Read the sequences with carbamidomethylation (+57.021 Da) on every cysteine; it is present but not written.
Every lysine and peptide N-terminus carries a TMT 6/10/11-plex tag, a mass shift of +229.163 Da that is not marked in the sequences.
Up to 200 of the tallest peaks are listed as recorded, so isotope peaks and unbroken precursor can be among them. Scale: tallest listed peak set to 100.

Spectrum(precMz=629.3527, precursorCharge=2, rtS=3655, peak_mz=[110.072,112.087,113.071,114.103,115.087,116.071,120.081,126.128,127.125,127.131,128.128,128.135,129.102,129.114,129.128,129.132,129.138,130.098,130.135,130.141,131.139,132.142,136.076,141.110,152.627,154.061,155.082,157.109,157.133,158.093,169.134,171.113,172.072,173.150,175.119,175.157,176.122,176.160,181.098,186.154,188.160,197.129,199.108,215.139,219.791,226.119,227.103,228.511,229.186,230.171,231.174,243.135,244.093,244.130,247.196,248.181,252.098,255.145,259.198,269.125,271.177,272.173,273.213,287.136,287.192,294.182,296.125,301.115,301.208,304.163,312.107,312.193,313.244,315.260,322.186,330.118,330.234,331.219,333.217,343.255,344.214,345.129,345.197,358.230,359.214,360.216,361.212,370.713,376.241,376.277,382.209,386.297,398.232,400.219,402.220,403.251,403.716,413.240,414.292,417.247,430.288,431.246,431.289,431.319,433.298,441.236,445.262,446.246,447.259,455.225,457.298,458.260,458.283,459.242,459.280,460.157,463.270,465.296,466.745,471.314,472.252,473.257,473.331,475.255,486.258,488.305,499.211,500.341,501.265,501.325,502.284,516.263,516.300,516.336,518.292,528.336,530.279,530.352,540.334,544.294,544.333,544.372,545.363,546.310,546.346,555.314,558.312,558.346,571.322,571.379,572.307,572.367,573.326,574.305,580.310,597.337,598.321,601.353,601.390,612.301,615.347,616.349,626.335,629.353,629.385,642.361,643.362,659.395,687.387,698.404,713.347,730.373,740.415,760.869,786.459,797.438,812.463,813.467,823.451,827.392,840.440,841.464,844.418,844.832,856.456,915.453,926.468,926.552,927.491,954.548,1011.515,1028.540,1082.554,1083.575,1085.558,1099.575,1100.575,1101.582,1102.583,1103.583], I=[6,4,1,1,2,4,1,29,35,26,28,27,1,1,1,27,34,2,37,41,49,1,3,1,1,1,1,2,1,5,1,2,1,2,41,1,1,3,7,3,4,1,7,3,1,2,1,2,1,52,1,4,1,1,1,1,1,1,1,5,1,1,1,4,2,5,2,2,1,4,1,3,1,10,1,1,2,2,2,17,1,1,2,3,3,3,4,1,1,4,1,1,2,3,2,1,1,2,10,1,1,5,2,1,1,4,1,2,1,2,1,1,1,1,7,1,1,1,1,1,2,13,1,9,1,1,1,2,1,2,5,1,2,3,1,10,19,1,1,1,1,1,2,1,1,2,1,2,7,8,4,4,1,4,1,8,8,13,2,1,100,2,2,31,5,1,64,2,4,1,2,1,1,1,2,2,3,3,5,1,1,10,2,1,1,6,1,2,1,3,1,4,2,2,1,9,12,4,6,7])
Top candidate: LANDPTIER
Reliability: 0.99
Mods: only the fixed ones; Explained intensity: 71%; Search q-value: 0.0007; Protein's organism: Saccharomyces cerevisiae; Residues the ladder does not order: none
Peak annotations: y5 = 615.35, b4 = 643.36, intact tag = 230.17, tag reporter = 131.14, y1 = 175.12, tag reporter = 130.14, tag reporter = 130.14, tag reporter = 127.13, tag reporter = 129.14, precursor²⁺ = 629.35, tag reporter = 126.13, tag reporter = 128.13, tag reporter = 128.14, tag reporter = 129.13, tag reporter = 127.13, b1 = 343.26, b3 = 528.34, b2 = 414.29, a1 = 315.26, b6 = 841.46, y5-H2O = 597.34, y5-NH3 = 598.32, PT internal = 199.11, PT-H2O internal = 181.10, y8 = 915.45, b6-H2O = 823.45, y1-NH3 = 158.09, PTI-H2O internal = 294.18, Imm-R-NH3 = 112.09, PTIE internal = 441.24, y2-NH3 = 287.14, y2 = 304.16, IE internal = 243.14, a6 = 813.47, b7 = 954.55, PTI internal = 312.19, TI internal = 215.14, y3-NH3 = 400.22, a3 = 500.34, y5 M+1 = 616.35, y1-H2O = 157.11, a7 = 926.55, b4-NH3 = 626.34, PT-CO internal = 171.11, y7 = 844.42, AND internal = 301.12, y6-NH3 = 713.35, intact tag M+1 = 231.17, b5 = 740.42, a2 = 386.30, TI-H2O internal = 197.13, y3 = 417.25, y4 = 518.29, tag reporter = 129.13, y6 = 730.37, tag reporter M+1 = 132.14, Imm-R = 129.11, y4-NH3 = 501.27, y1 M+1 = 176.12, y7-NH3 = 827.39

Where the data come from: Source organism: Saccharomyces cerevisiae. The digest was prepared with trypsin. Mass spectrometer: Q Exactive.